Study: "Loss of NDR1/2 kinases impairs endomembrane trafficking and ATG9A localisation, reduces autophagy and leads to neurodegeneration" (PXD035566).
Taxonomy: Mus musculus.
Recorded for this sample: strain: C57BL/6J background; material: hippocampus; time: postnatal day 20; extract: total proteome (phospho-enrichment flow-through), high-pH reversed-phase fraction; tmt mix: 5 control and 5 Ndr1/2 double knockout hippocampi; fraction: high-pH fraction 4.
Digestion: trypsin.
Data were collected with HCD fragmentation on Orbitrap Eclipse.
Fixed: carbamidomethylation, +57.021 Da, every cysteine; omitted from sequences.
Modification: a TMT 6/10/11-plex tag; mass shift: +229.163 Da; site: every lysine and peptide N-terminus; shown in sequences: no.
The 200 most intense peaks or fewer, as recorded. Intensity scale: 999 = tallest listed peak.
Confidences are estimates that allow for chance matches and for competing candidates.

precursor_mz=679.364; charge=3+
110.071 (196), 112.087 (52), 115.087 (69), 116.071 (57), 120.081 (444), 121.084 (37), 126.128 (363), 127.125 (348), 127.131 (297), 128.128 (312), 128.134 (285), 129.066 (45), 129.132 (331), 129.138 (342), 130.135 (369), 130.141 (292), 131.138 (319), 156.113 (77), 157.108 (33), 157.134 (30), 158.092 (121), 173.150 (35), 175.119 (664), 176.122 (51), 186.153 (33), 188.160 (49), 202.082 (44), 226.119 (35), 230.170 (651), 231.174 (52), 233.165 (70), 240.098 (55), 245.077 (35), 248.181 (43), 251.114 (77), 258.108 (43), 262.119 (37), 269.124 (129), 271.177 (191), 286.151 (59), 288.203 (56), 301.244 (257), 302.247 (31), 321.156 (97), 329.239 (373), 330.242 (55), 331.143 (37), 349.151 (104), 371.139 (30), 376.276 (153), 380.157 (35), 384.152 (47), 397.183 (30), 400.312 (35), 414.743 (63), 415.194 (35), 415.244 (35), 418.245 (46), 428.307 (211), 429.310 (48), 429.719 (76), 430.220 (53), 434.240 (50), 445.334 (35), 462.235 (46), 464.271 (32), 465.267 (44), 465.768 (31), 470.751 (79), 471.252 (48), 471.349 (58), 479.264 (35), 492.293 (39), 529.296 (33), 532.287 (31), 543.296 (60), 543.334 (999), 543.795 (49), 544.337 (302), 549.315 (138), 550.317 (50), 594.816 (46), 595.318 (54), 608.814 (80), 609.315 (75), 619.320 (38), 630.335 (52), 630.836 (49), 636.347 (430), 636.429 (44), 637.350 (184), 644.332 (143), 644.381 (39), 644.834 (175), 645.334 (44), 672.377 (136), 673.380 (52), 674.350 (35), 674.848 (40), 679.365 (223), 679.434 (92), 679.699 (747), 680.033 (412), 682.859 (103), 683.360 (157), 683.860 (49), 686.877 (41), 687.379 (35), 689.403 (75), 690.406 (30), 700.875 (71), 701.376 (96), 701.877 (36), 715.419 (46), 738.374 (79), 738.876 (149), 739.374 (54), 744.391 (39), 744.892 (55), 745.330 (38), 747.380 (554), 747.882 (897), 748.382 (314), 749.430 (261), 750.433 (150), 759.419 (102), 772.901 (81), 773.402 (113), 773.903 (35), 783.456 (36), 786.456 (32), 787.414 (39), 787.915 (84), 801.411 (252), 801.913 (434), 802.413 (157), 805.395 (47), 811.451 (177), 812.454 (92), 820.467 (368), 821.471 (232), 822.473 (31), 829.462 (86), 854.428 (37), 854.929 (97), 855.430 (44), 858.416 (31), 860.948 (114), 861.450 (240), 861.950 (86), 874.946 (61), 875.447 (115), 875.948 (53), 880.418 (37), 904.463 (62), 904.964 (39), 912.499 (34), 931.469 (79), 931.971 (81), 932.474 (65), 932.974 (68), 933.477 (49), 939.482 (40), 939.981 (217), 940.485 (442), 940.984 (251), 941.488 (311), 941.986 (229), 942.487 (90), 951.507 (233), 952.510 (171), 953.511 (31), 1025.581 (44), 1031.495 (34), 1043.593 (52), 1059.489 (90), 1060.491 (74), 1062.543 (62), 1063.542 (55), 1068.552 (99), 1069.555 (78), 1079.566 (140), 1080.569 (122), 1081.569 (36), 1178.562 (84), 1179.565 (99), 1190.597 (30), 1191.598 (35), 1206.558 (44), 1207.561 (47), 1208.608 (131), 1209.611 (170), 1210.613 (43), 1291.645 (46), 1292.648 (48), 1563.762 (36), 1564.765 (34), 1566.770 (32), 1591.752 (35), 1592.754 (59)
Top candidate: VVDEREQMAISGGFIR
Probability: 99%
Formula: C85[13C]4H147N24[15N]O27S
Calculated monoisotopic mass: 2035.0723 Da
Matched intensity: 73%
Bond coverage: 15 of 15
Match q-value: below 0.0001
From protein: Synaptosomal-associated protein 25 (Snap25, P60879)
Protein positions: 120-135
Neutral mass: 2035.070 Da
Annotated peaks: 112.09 -> R-NH3 immonium; 120.08 -> F immonium; 121.08 -> F immonium iso1; 126.13 -> tag reporter; 127.13 -> tag reporter; 127.13 -> tag reporter; 128.13 -> tag reporter; 128.13 -> tag reporter; 129.13 -> tag reporter; 129.14 -> tag reporter; 130.14 -> tag reporter; 130.14 -> tag reporter; 131.14 -> tag reporter; 157.11 -> y1-H2O; 158.09 -> y1-NH3; 175.12 -> y1; 176.12 -> y1 iso1; 202.08 -> internal SGG; 230.17 -> intact tag; 231.17 -> intact tag iso1; 240.10 -> internal EQ-H2O; 245.08 -> internal DE; 258.11 -> internal EQ; 262.12 -> internal GGF; 271.18 -> y2-NH3; 286.15 -> internal ER; 288.20 -> y2; 301.24 -> a1; 302.25 -> a1 iso1; 329.24 -> b1; 330.24 -> b1 iso1; 331.14 -> internal QMA; 349.15 -> internal SGGF; 397.18 -> internal ERE-H2O; 400.31 -> a2; 414.74 -> b5^2+; 415.19 -> internal ERE; 415.24 -> b5^2+ iso1; 418.25 -> y3-NH3; 428.31 -> b2; 429.31 -> b2 iso1; 470.75 -> b6-NH3^2+; 471.25 -> b6-NH3^2+ iso1; 479.26 -> b6^2+; 492.29 -> y4; 532.29 -> y5-NH3; 543.30 -> b7^2+; 543.33 -> b3; 543.80 -> b7^2+ iso1; 544.34 -> b3 iso1; 549.32 -> y5; 550.32 -> y5 iso1; 608.81 -> b8^2+; 609.32 -> b8^2+ iso1; 619.32 -> y6-NH3; 636.35 -> y6; 637.35 -> y6 iso1; 644.33 -> b9^2+; 644.38 -> a4; 644.83 -> b9^2+ iso1; 645.33 -> b9^2+ iso2; 672.38 -> b4; 673.38 -> b4 iso1; 674.35 -> y12-NH3^2+; 674.85 -> y12-NH3^2+ iso1; 679.37 -> prec^3+; 682.86 -> y12^2+; 683.36 -> y12^2+ iso1; 683.86 -> y12^2+ iso2; 700.88 -> b10^2+; 701.38 -> b10^2+ iso1; 701.88 -> b10^2+ iso2; 738.37 -> y13-H2O^2+; 744.39 -> b11^2+; 744.89 -> b11^2+ iso1; 747.38 -> y13^2+; 747.88 -> y13^2+ iso1; 748.38 -> y13^2+ iso2; 749.43 -> y7; 750.43 -> y7 iso1; 772.90 -> b12^2+; 773.40 -> b12^2+ iso1; 773.90 -> b12^2+ iso2; 801.41 -> b13^2+; 801.91 -> b13^2+ iso1; 802.41 -> b13^2+ iso2; 811.45 -> b5-NH3; 812.45 -> b5-NH3 iso1; 820.47 -> y8; 821.47 -> y8 iso1; 822.47 -> y8 iso2; 854.43 -> y15^2+; 874.95 -> b14^2+; 875.45 -> b14^2+ iso1; 875.95 -> b14^2+ iso2; 940.49 -> b6-NH3; 941.49 -> b6-NH3 iso1; 942.49 -> b6-NH3 iso2; 951.51 -> y9; 952.51 -> y9 iso1; 953.51 -> y9 iso2; 1062.54 -> y10-NH3; 1063.54 -> y10-NH3 iso1; 1068.55 -> b7-NH3; 1069.56 -> b7-NH3 iso1; 1079.57 -> y10; 1080.57 -> y10 iso1; 1081.57 -> y10 iso2; 1190.60 -> y11-H2O; 1191.60 -> y11-H2O iso1; 1208.61 -> y11; 1209.61 -> y11 iso1; 1210.61 -> y11 iso2; 1591.75 -> y14-NH3; 1592.75 -> y14-NH3 iso1